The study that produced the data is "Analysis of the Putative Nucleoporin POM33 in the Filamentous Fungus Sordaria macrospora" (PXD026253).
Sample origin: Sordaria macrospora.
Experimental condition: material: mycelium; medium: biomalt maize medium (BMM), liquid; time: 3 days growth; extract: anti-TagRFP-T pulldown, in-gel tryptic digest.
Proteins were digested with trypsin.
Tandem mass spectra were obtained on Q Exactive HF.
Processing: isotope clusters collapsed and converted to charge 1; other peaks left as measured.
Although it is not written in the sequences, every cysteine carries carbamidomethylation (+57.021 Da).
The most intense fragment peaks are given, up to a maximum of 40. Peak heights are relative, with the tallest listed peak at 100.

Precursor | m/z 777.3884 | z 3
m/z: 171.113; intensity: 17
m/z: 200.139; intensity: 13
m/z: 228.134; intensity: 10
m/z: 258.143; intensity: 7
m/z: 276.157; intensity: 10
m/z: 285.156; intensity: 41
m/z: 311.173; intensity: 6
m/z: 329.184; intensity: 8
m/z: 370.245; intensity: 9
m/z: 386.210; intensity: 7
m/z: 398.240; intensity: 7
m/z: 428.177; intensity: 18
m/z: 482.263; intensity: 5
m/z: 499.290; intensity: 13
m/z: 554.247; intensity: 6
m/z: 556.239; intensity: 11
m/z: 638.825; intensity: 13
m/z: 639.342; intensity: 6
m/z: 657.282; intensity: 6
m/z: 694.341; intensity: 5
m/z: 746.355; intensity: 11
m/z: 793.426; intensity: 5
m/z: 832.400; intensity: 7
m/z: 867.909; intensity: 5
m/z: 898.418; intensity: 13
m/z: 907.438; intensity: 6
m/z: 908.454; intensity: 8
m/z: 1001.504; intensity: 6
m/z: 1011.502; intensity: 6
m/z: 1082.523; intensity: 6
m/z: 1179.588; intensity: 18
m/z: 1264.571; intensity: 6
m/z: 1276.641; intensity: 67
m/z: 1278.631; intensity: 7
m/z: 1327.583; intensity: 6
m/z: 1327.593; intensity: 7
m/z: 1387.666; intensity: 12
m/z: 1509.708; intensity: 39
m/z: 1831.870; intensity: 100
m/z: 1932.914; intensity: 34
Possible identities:
1) AVNITPAGSDQPPALSEKYDEK | 99%
Mods: none | Calculated mass: 2329.1438 Da | Precursor error: -0.2 ppm | Matched intensity: 82% | Backbone bonds with an ion: 12 of 21 | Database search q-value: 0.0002 | Source protein: OPT oligopeptide transporter (SMACR_03063, A0A8S8ZU29) | Position in protein: 9-30 | Observed mass: 2329.143 Da | Stretches of unproven order: A1-V2, G8-Q11, P13-A14, S16-K18, Y19-D20, E21-K22
Peak assignments: b2 at 171.113; int NI-CO at 200.139; int NI at 228.134; y2-H2O at 258.143; y2 at 276.157; b3 at 285.156; int NIT-H2O at 311.173; int NIT at 329.184; a4 at 370.245; b4 at 398.240; int SDQP at 428.177; b5-NH3 at 482.263; b5 at 499.290; y4 at 554.247; int PAGSDQ at 556.239; y11^2 at 638.825; y12-NH3^2 at 694.341; b9-H2O at 793.426; y15^2 at 832.400; y16^2 at 867.909; y7 at 898.418; y17-H2O^2 at 907.438; b10-H2O at 908.454; y8 at 1011.502; y10 at 1179.588; y11 at 1276.641; y12-NH3 at 1387.666; y17 at 1831.870; y18 at 1932.914